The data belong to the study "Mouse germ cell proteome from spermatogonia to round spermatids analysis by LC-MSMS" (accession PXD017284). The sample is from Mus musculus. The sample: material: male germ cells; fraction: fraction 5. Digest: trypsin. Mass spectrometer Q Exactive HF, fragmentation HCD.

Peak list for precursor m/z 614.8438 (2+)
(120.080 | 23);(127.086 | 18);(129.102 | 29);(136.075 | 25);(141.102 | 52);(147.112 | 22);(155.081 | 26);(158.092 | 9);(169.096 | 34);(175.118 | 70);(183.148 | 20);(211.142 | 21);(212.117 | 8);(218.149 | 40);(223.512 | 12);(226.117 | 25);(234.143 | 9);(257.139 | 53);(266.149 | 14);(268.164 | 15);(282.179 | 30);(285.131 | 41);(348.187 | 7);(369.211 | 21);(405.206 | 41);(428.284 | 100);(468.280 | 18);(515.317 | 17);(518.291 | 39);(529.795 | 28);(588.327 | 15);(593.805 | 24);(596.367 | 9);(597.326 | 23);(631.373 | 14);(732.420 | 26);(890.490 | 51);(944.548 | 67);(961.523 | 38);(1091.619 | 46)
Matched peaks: 147.11 -> y1 +K; 234.14 -> y2 +S; 348.19 -> y3 +N; 405.21 -> y4 +G; 518.29 -> y5 +L; 631.37 -> y6 +I; 732.42 -> y7 +T; 890.49 -> y9 +GT; 961.52 -> y10 +A; 529.80 -> y11++ +P; 268.16 -> b3 +LGP; 129.10 -> y1-H2O; 226.12 -> int. GPA
Interpretation: LGPAGTTILGNSK (0.99)
Chemical formula: C53H93N15O18
Error: -7.5 ppm
Intensity explained: 29%
Cleavages seen: 10 of 12
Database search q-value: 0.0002
Protein match: Erythroid differentiation-related factor 1 (Edrf1, Q6GQV7)
Location: 87-99
Protein's organism: Mus musculus
Neutral mass: 1227.673 Da
Order not fixed by the main ion series: L1-G2, G5-T6